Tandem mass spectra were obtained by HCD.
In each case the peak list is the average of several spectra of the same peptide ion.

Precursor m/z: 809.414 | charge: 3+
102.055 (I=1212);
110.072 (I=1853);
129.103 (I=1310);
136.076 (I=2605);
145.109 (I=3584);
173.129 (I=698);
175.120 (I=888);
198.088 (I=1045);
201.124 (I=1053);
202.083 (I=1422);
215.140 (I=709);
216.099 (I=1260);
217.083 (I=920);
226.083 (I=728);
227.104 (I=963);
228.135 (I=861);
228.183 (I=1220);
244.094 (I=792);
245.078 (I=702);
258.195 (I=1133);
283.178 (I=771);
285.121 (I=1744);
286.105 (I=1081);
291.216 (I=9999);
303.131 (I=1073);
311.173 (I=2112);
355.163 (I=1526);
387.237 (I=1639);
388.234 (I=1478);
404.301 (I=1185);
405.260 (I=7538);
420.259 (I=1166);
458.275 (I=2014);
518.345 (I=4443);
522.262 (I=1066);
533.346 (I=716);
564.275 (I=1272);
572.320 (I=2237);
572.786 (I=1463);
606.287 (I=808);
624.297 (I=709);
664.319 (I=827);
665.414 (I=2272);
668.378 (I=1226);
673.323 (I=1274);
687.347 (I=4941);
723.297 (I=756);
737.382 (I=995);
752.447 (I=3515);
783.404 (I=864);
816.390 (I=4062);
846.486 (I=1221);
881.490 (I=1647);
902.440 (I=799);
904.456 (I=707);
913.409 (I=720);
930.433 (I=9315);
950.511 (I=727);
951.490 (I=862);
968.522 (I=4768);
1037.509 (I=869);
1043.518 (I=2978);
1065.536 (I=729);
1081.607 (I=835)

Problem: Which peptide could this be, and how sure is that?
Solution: (+144.10)-IEANDENITNSLSESFINK(+144.10)
Posterior probability: 99%
Runners-up: none in contention

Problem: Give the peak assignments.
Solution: 291.216 y1; 405.260 y2; 518.345 y3; 665.414 y4; 752.447 y5; 881.490 y6; 968.522 y7; 1081.607 y8; 258.195 b1; 387.237 b2; 458.275 b3; 572.320 b4; 687.347 b5; 816.390 b6; 930.433 b7; 1043.518 b8; 388.234 y2-NH3; 950.511 y7-H2O; 951.490 y7-NH3; 913.409 b7-NH3; 902.440 a7; 173.129 int. SL-CO; 198.088 int. TN-H2O; 201.124 int. SL; 202.083 int. NS; 215.140 int. IT; 216.099 int. TN; 217.083 int. SE; 226.083 int. EN-H2O; 228.135 int. NI; 244.094 int. EN; 245.078 int. DE; 285.121 int. TNS-H2O; 303.131 int. TNS; 102.055 immonium E; 145.109 tag ion

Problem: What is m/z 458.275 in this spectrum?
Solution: The ion b3 accounts for m/z 458.275: the first 3 residues (IEA), charge 1+.

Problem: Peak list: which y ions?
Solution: y1, y2, y3, y4, y5, y6, y7 and y8.

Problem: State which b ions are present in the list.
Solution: b1, b2, b3, b4, b5, b6, b7 and b8.